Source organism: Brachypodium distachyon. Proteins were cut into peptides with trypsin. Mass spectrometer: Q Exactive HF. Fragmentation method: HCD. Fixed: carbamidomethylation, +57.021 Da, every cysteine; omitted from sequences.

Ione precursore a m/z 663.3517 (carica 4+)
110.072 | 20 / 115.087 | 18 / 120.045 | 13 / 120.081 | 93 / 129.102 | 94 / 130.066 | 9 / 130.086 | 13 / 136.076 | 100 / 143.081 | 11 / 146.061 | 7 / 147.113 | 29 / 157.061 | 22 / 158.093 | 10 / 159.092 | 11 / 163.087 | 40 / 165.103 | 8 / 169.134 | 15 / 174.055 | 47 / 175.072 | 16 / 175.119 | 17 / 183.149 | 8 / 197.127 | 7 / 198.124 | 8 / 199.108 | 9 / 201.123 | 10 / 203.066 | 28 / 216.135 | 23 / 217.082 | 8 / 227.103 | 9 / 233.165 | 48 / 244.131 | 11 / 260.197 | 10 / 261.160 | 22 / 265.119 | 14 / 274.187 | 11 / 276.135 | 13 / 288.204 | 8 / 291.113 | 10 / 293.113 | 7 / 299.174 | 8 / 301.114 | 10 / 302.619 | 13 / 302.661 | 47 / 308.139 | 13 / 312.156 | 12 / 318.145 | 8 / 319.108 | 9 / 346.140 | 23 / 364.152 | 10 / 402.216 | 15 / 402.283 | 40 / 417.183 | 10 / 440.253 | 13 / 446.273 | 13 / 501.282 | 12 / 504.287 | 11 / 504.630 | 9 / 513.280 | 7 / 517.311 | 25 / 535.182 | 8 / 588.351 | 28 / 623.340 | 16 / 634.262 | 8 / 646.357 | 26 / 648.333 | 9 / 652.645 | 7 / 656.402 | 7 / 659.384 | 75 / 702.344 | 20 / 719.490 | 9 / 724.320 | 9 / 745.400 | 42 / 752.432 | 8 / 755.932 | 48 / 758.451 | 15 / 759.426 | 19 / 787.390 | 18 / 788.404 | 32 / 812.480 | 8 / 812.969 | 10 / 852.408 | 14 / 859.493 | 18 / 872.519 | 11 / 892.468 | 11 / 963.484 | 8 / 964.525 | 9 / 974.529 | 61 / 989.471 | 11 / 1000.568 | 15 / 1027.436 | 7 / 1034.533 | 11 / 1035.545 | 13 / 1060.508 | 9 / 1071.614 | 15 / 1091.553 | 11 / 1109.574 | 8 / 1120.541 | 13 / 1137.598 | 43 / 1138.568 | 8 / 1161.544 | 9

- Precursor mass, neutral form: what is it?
  2649.378 Da [(m/z − 1.00728) × 4].

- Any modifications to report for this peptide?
  The answer is no.

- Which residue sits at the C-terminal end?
  K, lysine.

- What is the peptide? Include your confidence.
  IFQGDYSTDLPVDKAQLIEDVRK (99%)

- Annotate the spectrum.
  imm. F 120.081, y1-H2O+ 129.102, y1-NH3+ 130.086, imm. Y 136.076, y1+ 147.113, a2+ 233.165, b2+ 261.160, int(QGD) 301.114, int(PVD) 312.156, y3+ 402.283, int(PVDK) 440.253, y13+++ 504.287, y4+ 517.311, y5+ 646.357, b6+ 724.320, y13++ 755.932, y6+ 759.426, y14++ 812.480, y7+ 872.519, y8+ 1000.568, b9+ 1027.436, y9+ 1071.614